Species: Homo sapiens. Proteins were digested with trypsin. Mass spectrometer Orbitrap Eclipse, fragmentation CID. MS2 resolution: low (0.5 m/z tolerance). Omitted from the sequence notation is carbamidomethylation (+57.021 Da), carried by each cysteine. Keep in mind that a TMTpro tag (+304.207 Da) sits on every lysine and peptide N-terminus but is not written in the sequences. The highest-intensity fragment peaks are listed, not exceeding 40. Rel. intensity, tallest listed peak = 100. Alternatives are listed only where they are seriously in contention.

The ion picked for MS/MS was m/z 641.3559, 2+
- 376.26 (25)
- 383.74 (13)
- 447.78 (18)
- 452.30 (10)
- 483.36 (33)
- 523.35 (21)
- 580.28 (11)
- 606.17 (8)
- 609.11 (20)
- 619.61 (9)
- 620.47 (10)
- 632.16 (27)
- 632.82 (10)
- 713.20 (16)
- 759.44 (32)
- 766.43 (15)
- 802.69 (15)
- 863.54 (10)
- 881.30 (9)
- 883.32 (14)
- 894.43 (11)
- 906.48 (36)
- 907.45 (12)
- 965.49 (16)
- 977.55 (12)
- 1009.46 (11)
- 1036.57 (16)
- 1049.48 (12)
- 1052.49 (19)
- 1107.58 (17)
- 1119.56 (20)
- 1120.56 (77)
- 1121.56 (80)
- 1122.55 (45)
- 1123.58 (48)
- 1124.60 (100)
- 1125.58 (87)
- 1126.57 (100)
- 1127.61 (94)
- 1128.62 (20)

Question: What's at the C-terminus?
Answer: R (arginine).

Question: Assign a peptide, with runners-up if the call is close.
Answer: AFGWQAAAR
ID confidence: 99%

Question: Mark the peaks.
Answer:
ion	m/z
y7	759.44
y8	906.48
b1	376.26
b2	523.35
b3	580.28
b4	766.43
b5	894.43
b6	965.49
b7	1036.57
b8	1107.58
parent-H2O++	632.16
y8 isotope	907.45

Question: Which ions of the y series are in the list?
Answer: y7 and y8.